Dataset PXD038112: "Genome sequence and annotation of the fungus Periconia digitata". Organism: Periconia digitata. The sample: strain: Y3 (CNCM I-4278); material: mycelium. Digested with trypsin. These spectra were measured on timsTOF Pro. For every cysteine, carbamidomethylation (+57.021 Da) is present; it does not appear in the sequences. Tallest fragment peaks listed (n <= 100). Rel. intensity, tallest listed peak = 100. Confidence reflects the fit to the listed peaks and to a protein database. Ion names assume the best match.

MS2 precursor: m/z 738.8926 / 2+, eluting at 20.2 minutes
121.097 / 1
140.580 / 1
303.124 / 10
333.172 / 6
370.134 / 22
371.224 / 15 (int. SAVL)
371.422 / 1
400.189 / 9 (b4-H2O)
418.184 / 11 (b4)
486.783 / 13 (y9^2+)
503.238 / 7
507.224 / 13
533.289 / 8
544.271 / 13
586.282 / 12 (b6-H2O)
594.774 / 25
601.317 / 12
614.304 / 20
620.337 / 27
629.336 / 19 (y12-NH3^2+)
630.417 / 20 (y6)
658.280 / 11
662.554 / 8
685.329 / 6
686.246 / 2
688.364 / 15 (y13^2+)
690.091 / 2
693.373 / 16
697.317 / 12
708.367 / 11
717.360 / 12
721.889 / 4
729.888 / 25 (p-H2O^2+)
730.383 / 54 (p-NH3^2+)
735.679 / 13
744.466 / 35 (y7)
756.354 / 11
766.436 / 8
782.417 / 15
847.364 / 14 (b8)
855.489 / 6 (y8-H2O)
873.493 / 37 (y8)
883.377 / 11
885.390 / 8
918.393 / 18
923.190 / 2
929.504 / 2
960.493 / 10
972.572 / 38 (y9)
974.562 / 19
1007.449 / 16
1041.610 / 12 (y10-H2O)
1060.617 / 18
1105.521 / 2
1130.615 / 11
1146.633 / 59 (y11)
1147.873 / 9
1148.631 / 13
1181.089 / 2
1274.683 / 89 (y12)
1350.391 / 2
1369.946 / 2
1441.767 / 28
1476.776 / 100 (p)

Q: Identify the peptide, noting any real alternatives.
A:
* TTQSSVENSAVLIK | 99%

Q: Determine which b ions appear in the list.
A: b4 and b8.